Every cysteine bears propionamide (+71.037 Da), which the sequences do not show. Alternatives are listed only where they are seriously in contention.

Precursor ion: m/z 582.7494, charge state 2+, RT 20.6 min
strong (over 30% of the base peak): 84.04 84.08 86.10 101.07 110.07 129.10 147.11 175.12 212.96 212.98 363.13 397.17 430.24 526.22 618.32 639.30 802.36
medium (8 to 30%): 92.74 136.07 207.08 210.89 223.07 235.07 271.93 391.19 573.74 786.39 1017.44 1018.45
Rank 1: M[Oxidation]SQYLESM[Dioxidation]K
ID confidence: very likely
PTMs: oxidation on M1 and dioxidation on M8 | Molecular formula: C47H77N11O19S2 | Calculated mass: 1163.4839 Da | Mass error: +0.3 ppm | Backbone bonds with an ion: 7 of 8 | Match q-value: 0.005 | Protein: NADH-cytochrome b5 reductase 3 (CYB5R3, P07514) | Protein positions: 127-135 | Observed mass: 1163.484 Da | Residues whose order the peaks leave open: S7-M8
Assigned peaks:
ion	m/z
imm(E-H2O)	84.04
imm(K-NH3)	84.08
imm(L/I)	86.10
imm(Q)	101.07
y1-H2O	129.10
imm(Y)	136.07
y1	147.11
a2	207.08
b2	235.07
b3	363.13
y3	397.17
y4	526.22
parent-H2O^2+	573.74
y5	639.30
y6	802.36
y8	1017.44
y8 M+1	1018.45

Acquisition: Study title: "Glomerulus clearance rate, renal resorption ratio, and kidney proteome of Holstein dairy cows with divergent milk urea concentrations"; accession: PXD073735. Sample organism: Bos taurus. Sample details: strain: German Holstein; material: kidney cortex and medulla; medium: total mixed ration, 15% crude protein. The enzyme used for digestion was trypsin. Measurements were performed with Q Exactive HF as the instrument.